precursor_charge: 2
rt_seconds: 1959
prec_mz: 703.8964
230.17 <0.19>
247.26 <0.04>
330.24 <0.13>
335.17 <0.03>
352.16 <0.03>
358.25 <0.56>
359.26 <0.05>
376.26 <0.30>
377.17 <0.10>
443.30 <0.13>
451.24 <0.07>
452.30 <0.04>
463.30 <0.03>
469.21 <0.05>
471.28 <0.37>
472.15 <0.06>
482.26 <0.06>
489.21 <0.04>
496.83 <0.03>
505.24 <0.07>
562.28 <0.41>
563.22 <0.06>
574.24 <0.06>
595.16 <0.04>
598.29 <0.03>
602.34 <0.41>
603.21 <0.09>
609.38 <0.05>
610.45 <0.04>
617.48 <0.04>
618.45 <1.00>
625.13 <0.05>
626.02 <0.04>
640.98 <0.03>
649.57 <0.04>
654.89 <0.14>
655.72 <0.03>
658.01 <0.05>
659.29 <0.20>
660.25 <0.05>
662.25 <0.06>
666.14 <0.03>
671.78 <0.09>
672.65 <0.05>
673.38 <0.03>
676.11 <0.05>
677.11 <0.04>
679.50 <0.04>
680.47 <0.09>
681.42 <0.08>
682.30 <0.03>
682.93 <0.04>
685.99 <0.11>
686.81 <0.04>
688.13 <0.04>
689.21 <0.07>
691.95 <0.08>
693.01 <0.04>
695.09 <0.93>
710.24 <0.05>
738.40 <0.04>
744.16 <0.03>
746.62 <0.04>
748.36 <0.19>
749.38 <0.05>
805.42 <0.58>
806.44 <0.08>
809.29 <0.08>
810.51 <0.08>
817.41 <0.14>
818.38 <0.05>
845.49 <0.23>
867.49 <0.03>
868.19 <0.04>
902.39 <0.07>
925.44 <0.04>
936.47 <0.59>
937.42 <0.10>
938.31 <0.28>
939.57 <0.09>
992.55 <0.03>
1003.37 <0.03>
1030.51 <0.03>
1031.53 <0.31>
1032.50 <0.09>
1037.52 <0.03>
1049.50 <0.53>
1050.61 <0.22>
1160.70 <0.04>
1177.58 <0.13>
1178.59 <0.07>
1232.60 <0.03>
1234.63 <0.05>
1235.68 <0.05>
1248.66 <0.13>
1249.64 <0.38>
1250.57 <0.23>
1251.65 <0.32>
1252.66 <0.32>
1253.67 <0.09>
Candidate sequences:
- [+229.1629]-QIMGWGEK[+229.1629]: almost certain, 99%
Elemental formula: C58[13C]8H105N13[15N]2O16S; Calculated mass: 1405.7794 Da; Mass error: -0.8 ppm; Bonds covered: 7 of 7; Cleavage: one end was not made by the enzyme; Stretches of unproven order: none
Identified fragments: y1 (376.26); y2 (505.24); y3 (562.28); y4 (748.36); y5 (805.42); y6 (936.47); y7 (1049.50); b1 (358.25); b2 (471.28); b3 (602.34); b4 (659.29); b5 (845.49); b6 (902.39); b7 (1031.53); a1 (330.24); a2 (443.30); a3 (574.24); a5 (817.41); precursor-H2O 2+ (695.09); y1 isotope (377.17); b2 isotope (472.15); y3 isotope (563.22); b3 isotope (603.21); b4 isotope (660.25); y4 isotope (749.38); y5 isotope (806.44); y6 isotope (937.42); y7 isotope (1050.61)

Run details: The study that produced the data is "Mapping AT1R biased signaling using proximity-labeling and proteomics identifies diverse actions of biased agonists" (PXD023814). The sample comes from Homo sapiens. Conditions of this sample: material: cells (streptavidin-enriched proximity-labeled proteins); genotype: doxycycline-inducible AT1R-APEX overexpression; extract: biotin-streptavidin enrichment; method: TMT multiplexed labeling, Orbitrap. Protease used: trypsin. Fragmentation type: CID. Low-resolution MS/MS; allow 0.5 m/z on fragment masses.